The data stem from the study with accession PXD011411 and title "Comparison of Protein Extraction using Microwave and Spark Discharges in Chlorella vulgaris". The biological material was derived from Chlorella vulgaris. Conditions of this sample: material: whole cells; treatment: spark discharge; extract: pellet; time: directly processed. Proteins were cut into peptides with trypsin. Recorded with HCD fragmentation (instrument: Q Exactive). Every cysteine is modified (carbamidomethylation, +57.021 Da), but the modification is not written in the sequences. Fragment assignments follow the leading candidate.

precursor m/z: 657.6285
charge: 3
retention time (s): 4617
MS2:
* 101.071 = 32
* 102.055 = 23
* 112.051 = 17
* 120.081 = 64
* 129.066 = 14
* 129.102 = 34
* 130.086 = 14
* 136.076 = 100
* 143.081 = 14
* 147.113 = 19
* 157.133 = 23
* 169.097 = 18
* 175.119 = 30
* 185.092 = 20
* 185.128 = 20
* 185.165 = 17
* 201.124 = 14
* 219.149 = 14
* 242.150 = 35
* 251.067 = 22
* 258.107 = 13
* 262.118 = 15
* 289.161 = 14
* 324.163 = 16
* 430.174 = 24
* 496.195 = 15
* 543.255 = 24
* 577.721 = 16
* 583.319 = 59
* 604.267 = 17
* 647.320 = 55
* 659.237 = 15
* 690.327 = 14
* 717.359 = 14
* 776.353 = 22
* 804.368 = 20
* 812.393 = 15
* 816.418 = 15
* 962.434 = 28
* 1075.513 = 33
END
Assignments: 101.071 -> Q immonium | 102.055 -> E immonium | 120.081 -> F immonium | 136.076 -> Y immonium | 175.119 -> y1 | 324.163 -> y5²⁺ | 430.174 -> b4 | 543.255 -> b5 | 583.319 -> y5-CH4SO | 647.320 -> y5 | 690.327 -> b6 | 804.368 -> b7 | 812.393 -> y7-CH4SO
Assignment: NPM[Oxidation]AIFNYQNDPEVM[Oxidation]R (0.90)
Mods: oxidation on M3 and oxidation on M15; Molecular formula: C84H127N23O28S2; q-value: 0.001; Residues the ladder does not order: N1-A4, Y8-D11, P12-M15